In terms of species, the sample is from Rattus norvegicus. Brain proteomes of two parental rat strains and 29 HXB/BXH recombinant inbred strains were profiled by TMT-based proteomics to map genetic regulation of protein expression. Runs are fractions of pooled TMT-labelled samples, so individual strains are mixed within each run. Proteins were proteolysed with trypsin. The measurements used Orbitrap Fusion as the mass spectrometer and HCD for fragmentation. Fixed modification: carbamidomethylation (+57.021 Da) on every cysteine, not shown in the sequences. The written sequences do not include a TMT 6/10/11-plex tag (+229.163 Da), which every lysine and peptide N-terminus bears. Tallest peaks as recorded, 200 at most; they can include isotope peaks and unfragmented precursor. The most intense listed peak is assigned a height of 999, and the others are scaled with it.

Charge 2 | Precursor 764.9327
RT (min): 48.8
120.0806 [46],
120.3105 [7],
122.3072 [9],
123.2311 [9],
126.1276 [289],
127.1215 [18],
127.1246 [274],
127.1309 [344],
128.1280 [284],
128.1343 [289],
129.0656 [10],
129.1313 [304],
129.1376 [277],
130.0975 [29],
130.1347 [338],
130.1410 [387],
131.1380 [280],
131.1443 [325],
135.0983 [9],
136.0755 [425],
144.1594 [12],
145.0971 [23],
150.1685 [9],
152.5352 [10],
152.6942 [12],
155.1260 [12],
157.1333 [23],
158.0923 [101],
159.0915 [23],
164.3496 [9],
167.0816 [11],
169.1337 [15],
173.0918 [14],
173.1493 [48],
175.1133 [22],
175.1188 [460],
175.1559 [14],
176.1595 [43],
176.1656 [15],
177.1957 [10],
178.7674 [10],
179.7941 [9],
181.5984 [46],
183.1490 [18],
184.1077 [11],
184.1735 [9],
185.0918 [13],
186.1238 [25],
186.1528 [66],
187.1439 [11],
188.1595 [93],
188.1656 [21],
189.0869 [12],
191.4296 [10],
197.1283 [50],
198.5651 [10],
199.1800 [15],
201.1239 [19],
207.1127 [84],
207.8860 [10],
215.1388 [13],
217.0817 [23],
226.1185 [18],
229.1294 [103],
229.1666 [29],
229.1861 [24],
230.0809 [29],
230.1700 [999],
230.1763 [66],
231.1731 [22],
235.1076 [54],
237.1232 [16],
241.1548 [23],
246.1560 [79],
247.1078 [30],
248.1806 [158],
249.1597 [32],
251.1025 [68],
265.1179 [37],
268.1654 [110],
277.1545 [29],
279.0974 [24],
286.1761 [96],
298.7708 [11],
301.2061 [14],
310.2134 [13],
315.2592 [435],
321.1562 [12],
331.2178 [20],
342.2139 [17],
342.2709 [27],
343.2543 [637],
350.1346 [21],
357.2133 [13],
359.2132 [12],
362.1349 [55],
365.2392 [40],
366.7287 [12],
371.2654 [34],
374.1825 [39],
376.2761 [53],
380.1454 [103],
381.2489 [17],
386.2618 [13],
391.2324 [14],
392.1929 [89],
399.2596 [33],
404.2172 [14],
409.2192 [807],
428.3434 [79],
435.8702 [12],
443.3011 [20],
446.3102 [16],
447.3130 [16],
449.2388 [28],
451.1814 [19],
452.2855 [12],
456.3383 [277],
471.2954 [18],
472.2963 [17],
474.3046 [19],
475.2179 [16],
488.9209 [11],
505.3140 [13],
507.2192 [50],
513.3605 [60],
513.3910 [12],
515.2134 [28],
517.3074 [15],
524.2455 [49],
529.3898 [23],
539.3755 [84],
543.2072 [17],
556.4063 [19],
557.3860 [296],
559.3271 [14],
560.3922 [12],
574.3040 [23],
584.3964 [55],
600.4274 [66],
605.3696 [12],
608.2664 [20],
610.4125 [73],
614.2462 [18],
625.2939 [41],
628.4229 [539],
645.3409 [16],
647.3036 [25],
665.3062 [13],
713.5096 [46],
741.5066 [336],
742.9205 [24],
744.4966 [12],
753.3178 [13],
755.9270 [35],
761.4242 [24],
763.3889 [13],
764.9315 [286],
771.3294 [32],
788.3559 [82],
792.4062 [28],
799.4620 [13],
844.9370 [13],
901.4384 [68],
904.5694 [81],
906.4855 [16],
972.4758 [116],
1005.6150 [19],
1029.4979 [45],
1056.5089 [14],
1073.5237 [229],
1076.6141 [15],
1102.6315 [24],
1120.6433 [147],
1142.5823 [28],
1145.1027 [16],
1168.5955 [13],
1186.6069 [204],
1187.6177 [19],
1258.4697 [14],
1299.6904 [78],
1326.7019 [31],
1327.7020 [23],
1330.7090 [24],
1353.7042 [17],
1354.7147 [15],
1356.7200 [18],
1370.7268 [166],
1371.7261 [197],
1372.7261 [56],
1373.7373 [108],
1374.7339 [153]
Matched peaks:
175.1188: y_1 +R
246.1560: y_2 +A
409.2192: y_3 +Y
524.2455: y_4 +D
625.2939: y_5 +T
788.3559: y_6 +Y
901.4384: y_7 +I
972.4758: y_8 +A
1073.5237: y_9 +T
1186.6069: y_10 +I
343.2543: b_1 +L
456.3383: b_2 +I
557.3860: b_3 +T
628.4229: b_4 +A
741.5066: b_5 +I
904.5694: b_6 +Y
1005.6150: b_7 +T
1120.6433: b_8 +D
158.0923: y_1-NH3
229.1294: y_2-NH3
392.1929: y_3-NH3
507.2192: y_4-NH3
608.2664: y_5-NH3
771.3294: y_6-NH3
1168.5955: y_10-H2O
539.3755: b_3-H2O
610.4125: b_4-H2O
1102.6315: b_8-H2O
315.2592: a_1
428.3434: a_2
529.3898: a_3
600.4274: a_4
713.5096: a_5
755.9270: precursor-H2O^2
764.9315: precursor^2
145.0971: int(TA-CO)
173.0918: int(TA)
187.1439: int(IT-CO)
189.0869: int(TD-CO)
197.1283: int(IT-H2O)
207.1127: int(YA-CO)
215.1388: int(IT)
217.0817: int(TD)
235.1076: int(YA)
237.1232: int(YT-CO)
247.1078: int(YT-H2O)
249.1597: int(IY-CO)
251.1025: int(DY-CO)
265.1179: int(YT)
268.1654: int(ITA-H2O)
277.1545: int(IY)
279.0974: int(DY)
286.1761: int(ITA)
350.1346: int(DYA)
362.1349: int(YTD-H2O)
380.1454: int(YTD)
399.2596: int(ITAI)
449.2388: int(TAIY)
451.1814: int(TDYA)
543.2072: int(YTDY)
136.0755: immonium Y
230.1700: cleaved tag
126.1276: tag reporter
127.1215: tag reporter
127.1246: tag reporter
127.1309: tag reporter
128.1280: tag reporter
128.1343: tag reporter
129.1313: tag reporter
129.1376: tag reporter
130.1347: tag reporter
130.1410: tag reporter
131.1380: tag reporter
131.1443: tag reporter
231.1731: cleaved tag M+1
1187.6177: y_10 M+1
Suggested sequence: LITAIYTDYAR (0.99)
Modifications: only the fixed ones | Monoisotopic mass: 1527.8500 Da | Precursor mass error: +0.6 ppm | Intensity explained: 79% | Neutral mass: 1527.851 Da